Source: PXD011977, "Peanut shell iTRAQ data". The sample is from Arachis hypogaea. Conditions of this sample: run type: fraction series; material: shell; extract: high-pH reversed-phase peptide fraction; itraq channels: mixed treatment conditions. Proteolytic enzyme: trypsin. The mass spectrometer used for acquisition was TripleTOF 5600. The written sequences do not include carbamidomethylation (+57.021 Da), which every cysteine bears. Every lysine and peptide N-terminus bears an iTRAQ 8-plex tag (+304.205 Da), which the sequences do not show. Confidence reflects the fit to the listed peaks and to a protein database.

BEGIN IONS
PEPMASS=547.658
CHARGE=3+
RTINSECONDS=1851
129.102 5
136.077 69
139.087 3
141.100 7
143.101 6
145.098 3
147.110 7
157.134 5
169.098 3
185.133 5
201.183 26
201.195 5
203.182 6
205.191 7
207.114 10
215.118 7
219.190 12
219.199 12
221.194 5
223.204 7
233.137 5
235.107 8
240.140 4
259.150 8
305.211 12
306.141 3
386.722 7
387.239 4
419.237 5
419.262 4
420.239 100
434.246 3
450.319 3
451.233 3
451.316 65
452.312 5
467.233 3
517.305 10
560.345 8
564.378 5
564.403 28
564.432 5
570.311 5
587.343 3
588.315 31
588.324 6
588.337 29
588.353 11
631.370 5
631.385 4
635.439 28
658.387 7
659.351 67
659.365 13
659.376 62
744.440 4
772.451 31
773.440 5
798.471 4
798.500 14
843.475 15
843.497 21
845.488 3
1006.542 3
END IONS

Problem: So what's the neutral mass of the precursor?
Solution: Computed: 1639.952 Da. Method: (m/z − 1.00728) × 3.

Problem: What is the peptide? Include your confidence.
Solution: DPAALAYAIK (very strong)

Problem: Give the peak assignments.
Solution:
136.08 imm. Y
169.10 int(PA)
207.11 int(AY-CO)
235.11 int(AY)
305.21 intact tag
420.24 b1
451.32 y1
564.40 y2
570.31 b3-H2O
588.32 b3
631.37 a4
635.44 y3
659.37 b4
772.45 b5
798.50 y4
843.50 b6
1006.54 b7

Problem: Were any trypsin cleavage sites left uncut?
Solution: No site was missed.

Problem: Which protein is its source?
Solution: 3-dehydroquinate synthase, chloroplastic (Ahy_Scaffold1g107126, A0A444WUN5), residues 289 to 298.

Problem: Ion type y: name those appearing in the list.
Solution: y1, y2, y3 and y4.

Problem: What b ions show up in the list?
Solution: b1, b3, b4, b5, b6 and b7.